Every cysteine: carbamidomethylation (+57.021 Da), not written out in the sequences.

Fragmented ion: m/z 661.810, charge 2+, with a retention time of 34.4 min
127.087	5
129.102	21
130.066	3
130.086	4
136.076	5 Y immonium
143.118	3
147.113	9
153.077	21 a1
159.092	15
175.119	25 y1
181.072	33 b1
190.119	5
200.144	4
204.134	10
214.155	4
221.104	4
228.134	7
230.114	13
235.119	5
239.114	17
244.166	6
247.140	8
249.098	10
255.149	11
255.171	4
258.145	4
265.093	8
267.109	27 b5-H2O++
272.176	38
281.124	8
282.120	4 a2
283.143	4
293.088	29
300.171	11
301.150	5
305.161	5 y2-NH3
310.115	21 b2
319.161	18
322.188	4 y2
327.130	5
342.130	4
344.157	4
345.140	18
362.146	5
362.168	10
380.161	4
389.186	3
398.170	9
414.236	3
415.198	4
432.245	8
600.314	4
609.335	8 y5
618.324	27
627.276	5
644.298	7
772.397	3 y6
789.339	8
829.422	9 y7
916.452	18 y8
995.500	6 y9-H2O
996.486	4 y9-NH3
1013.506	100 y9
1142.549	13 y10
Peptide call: (+43.01)-HEPSGYSTVFR, firm
Calculated monoisotopic mass: 1321.6051 Da
Protein match: Sortilin-related receptor (SORL1, Q92673)
Measured neutral mass: 1321.605 Da
Order taken from the database: S7-V9

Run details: Organism: Homo sapiens. Sample conditions: clinical group: histologically normal; time: adult; material: monocytes; extract: basic reversed-phase peptide fractionation; method: basic reversed-phase fractionation, LTQ Orbitrap Elite; fraction: 16. Proteolysis was carried out with trypsin. Fragment ions were generated by HCD.